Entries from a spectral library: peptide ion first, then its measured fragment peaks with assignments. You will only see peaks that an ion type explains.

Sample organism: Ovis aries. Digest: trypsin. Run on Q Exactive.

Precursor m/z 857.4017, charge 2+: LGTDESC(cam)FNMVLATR
mz[1198.564]=100 y10
mz[1111.539]=81 y9
mz[951.512]=64 y8
mz[804.441]=57 y7
mz[1327.607]=42 y11
mz[460.289]=42 y4
mz[690.397]=27 y6
mz[175.119]=26 y1
mz[347.204]=25 y3
mz[1442.643]=24 y12
mz[559.359]=22 y5
mz[276.166]=15 y2
mz[171.113]=11 b2
mz[245.077]=10 int(DE)
mz[217.081]=9 int(TD)
mz[369.177]=9 b4-H2O
mz[1309.612]=7 y11-H2O
mz[387.188]=7 b4
mz[498.222]=6 b5-H2O
mz[199.071]=6 int(TD-H2O)
Conf.: 99%

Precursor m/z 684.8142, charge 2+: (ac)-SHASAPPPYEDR
mz[873.409]=100 y7
mz[267.109]=59 b2
mz[1031.481]=57 y9
mz[110.072]=57 imm. H
mz[175.119]=38 y1
mz[1102.516]=34 y10
mz[338.146]=32 b3
mz[249.099]=29 b2-H2O
mz[478.204]=24 b5-H2O
mz[407.168]=23 b4-H2O
mz[425.177]=20 b4
mz[944.449]=19 y8
mz[856.387]=19 y7-NH3
mz[776.360]=17 y6
mz[136.076]=9 imm. Y
mz[290.146]=8 y2
mz[310.152]=7 a3
mz[209.104]=6 int(HA)
mz[679.307]=6 y5
mz[102.056]=6 a1
mz[256.130]=5 int(SAP)
mz[238.120]=4 int(SAP-H2O)
Conf.: 99%

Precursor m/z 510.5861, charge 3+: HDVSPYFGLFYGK
mz[120.081]=100 imm. F
mz[439.194]=35 b4
mz[421.183]=31 b4-H2O
mz[136.076]=25 imm. Y
mz[684.372]=24 y6
mz[110.072]=23 imm. H
mz[129.102]=23 y1-H2O
mz[514.266]=20 y4
mz[204.135]=20 y2
mz[367.198]=20 y3
mz[253.093]=17 b2
mz[699.314]=16 b6
mz[147.113]=14 y1
mz[318.181]=12 int(FGL)
mz[831.435]=10 y7
mz[352.162]=8 b3
mz[130.086]=7 y1-NH3
mz[186.123]=6 y2-H2O
mz[283.145]=6 int(YF-CO)
mz[205.096]=6 int(FG)
mz[671.313]=3 a6
mz[334.150]=3 b3-H2O
mz[187.108]=3 y2-NH3
mz[536.245]=3 b5
mz[368.161]=2 int(YFG)
mz[311.141]=2 int(YF)
mz[177.102]=2 int(FG-CO)
mz[225.100]=2 a2
Conf.: 99%

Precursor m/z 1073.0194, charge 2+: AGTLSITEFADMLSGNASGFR
mz[1602.721]=100 y15
mz[1039.494]=78 y10
mz[1154.528]=51 y11
mz[795.375]=51 y8
mz[1225.572]=47 y12
mz[1372.639]=40 y13
mz[908.456]=33 y9
mz[1501.673]=30 y14
mz[708.347]=21 y7
mz[412.217]=18 b5-H2O
mz[201.123]=16 int(LS)
mz[1802.826]=15 y17
mz[175.119]=13 y1
mz[212.103]=11 b3-H2O
mz[1715.805]=8 y16
mz[173.128]=8 int(LS-CO)
mz[537.276]=5 y5
Conf.: 99%